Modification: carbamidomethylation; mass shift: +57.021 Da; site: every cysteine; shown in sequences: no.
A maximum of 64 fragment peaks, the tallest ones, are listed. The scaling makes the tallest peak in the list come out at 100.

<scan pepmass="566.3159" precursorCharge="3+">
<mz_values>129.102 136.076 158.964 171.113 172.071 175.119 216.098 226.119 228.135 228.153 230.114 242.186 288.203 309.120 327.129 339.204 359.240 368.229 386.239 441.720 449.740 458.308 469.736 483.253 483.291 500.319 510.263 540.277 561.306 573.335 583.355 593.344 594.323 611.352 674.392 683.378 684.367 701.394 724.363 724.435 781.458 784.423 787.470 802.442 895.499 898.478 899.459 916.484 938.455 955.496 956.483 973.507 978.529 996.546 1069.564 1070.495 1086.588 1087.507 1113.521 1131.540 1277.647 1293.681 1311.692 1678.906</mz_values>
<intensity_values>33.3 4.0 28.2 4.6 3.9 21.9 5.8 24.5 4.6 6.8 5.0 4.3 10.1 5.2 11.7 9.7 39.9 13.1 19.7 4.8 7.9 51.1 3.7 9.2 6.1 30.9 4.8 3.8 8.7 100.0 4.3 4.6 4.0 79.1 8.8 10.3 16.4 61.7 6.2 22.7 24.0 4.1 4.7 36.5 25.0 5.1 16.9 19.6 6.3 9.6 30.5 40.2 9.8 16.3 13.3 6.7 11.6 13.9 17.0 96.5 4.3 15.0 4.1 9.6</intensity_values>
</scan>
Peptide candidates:
  KLGSPQLGNTQDVALR, probability 99%
Modifications: none
Elemental formula: C72H125N23O24
Mass error: -0.5 ppm
Share of listed intensity explained: 71%
Backbone bonds with an ion: 13 of 15
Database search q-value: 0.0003
From protein: ABC uptake transporter, substrate-binding protein (NVIE_028050, A0A060HUG7)
Location: 145-160
Taxon: Nitrososphaera viennensis
Peak assignments: {"LG internal": 171.113, "GN internal": 172.071, "y1": 175.119, "NT internal": 216.098, "PQ internal": 226.119, "TQ internal": 230.114, "b2": 242.186, "y2": 288.203, "PQL internal": 339.204, "y3": 359.240, "b4-H2O": 368.229, "b4": 386.239, "y8-H2O^2": 449.740, "y4": 458.308, "b5": 483.291, "PQLGN internal": 510.263, "y5": 573.335, "a6": 583.355, "b6-H2O": 593.344, "b6-NH3": 594.323, "b6": 611.352, "y6-H2O": 683.378, "y6-NH3": 684.367, "y6": 701.394, "b7": 724.435, "b8": 781.458, "y7": 802.442, "b9": 895.499, "y8-H2O": 898.478, "y8-NH3": 899.459, "y8": 916.484, "y9-H2O": 955.496, "y9-NH3": 956.483, "y9": 973.507, "b10-H2O": 978.529, "b10": 996.546, "y10-NH3": 1069.564, "y10": 1086.588, "y12-H2O": 1293.681, "y12": 1311.692}

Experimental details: Organism: Nitrososphaera viennensis EN76. Sample conditions: strain: EN76; material: membrane fraction; medium: freshwater medium with ammonium chloride and pyruvate; setting: continuous bioreactor culture; extract: n-dodecyl-beta-D-maltoside solubilised membrane proteins, gel bands. Proteins were proteolysed with trypsin. These spectra were measured on Q Exactive HF. Processing: isotope clusters collapsed and converted to charge 1; other peaks left as measured.